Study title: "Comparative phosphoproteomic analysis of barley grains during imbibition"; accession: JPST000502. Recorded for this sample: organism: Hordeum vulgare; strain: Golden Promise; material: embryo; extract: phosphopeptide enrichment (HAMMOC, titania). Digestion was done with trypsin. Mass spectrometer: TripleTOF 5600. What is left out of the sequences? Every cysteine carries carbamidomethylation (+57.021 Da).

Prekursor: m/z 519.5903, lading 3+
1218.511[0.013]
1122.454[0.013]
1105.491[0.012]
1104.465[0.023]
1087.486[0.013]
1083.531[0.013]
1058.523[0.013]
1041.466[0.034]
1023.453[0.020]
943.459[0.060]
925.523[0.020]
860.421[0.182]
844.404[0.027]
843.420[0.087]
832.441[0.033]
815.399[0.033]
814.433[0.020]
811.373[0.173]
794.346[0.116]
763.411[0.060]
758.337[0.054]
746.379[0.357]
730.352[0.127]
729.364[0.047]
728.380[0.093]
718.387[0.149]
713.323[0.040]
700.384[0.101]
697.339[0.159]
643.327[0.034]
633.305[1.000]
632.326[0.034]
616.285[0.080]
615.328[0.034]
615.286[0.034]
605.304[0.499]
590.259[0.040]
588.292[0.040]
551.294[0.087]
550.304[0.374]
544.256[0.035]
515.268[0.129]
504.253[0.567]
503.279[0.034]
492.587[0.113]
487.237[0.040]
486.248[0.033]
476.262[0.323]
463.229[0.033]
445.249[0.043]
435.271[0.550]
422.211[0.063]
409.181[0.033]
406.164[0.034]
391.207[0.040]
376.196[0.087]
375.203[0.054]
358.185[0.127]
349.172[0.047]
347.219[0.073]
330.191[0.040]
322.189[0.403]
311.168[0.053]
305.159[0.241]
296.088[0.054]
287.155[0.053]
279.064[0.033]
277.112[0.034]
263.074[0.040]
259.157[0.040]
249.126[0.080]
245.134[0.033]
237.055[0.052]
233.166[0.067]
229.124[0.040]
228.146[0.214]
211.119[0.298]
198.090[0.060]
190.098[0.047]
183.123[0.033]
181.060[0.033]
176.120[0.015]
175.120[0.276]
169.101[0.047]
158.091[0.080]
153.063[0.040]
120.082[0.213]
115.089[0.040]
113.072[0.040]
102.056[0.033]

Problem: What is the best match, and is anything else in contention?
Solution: ARFEELNM(+15.99)DLFR
ID confidence: 99%

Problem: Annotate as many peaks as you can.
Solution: b5 633.305, b4 504.253, y3 435.271, a5 605.304, y2 322.189, y4 550.304, b6 746.379, a4 476.262, b2-NH3 211.119, y1 175.120, y2-NH3 305.159, b2 228.146, imm(F) 120.082, b7 860.421, y6 811.373, y5 697.339, a6 718.387, b3-NH3 358.185, y6-NH3 794.346, b6-H2O 728.380, y1-NH3 158.091, a3 347.219, b7-NH3²⁺ 422.211, b6-NH3 729.364, y5²⁺ 349.172, b4-NH3 487.237, int FEE 406.164, b5-H2O 615.286, b4-H2O 486.248, imm(E) 102.056, b9-H2O 1104.465

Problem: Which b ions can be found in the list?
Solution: b2, b4, b5, b6 and b7.

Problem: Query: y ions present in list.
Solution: y1, y2, y3, y4, y5 and y6.

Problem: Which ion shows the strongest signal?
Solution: Ion b5 is the peak at m/z 633.305: the first 5 residues (ARFEE), charge 1+.